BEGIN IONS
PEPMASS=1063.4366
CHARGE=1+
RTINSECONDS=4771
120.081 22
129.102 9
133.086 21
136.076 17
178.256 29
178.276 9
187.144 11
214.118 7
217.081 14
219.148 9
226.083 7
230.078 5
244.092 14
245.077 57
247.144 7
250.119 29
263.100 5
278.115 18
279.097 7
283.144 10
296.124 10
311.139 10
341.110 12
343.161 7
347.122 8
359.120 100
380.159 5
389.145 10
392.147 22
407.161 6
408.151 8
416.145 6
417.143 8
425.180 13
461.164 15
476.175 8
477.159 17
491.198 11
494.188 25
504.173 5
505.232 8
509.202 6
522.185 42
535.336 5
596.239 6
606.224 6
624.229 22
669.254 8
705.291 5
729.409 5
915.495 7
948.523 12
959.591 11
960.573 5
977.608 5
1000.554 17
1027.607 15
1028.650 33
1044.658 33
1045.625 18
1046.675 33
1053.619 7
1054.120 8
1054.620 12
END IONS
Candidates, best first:
* DENYFVNY - 99%
Formula: C49H62N10O17
Theoretical neutral mass: 1062.4294 Da
Precursor error: -0.1 ppm
Bond coverage: 5 of 7
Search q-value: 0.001
Source protein: Kelch repeat and BTB domain-containing protein 4 (KBTBD4, Q9NVX7)
Position in protein: 28-35
Species: Homo sapiens
Observed mass: 1062.429 Da
Order not shown by the fragments: D1-E2, N7-Y8
Annotation: 296.12 (y_2) | 245.08 (b_2) | 359.12 (b_3) | 522.19 (b_4) | 669.25 (b_5) | 278.12 (y_2-H2O) | 504.17 (b_4-H2O) | 217.08 (a_2) | 494.19 (a_4) | 425.18 (NYF internal) | 120.08 (F immonium) | 136.08 (Y immonium)

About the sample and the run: The biological material was derived from Homo sapiens. Sample details: clinical group: acute myeloid leukemia; extract: HLA-bound peptides (immunoprecipitation). No protease step here; the peptides were measured undigested. The fragmentation method was HCD.